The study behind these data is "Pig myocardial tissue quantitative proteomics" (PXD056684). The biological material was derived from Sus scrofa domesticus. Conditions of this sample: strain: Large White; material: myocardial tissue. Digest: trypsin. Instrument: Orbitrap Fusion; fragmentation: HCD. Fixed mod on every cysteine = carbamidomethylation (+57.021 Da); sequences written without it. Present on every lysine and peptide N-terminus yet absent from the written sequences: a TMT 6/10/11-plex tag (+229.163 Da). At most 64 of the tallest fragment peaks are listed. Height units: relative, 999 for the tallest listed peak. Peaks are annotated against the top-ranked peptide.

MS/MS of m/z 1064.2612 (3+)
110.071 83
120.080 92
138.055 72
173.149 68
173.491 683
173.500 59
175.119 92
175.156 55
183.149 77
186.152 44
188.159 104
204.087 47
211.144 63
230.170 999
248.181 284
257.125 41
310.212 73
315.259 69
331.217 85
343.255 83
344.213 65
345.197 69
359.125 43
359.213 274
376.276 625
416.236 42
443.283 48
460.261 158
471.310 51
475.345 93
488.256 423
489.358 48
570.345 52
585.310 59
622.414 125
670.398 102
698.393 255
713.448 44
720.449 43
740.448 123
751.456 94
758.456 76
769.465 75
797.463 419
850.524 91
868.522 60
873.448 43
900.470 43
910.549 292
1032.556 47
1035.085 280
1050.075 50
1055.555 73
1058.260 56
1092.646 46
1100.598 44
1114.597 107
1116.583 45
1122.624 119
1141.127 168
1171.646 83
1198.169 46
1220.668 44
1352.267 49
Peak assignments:
376.276: y(1)
475.345: y(2)
622.414: y(3)
751.456: y(4)
850.524: y(5)
1092.646: y(7)
1035.085: y(13)++
1141.127: y(15)++
1352.267: y(19)++
359.213: b(1)
488.256: b(2)
585.310: b(3)
698.393: b(4)
797.463: b(5)
910.549: b(6)
1122.624: b(8)
740.448: b(9)++
1050.075: b(14)++
1114.597: b(15)++
1220.668: b(17)++
331.217: a(1)
460.261: a(2)
670.398: a(4)
769.465: a(5)
1058.260: prec-H2O+++
183.149: PI-CO internal
211.144: PI internal
310.212: PIV internal
570.345: PDK internal
120.080: immonium F
230.170: whole tag
Top candidate: EEPIVIPDKPYTEEEIVEFVK
Confidence: 0.99
Other contenders: none in contention
Mods: only the fixed ones; Formula: C140[13C]12H239N26[15N]3O44; Mass error: -1.6 ppm; Matched intensity: 67%; Bond coverage: 15 of 20; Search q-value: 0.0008; Neutral mass: 3189.762 Da; Cleavage: one end was not made by the enzyme; Order taken from the database: P7-D8, P10-E14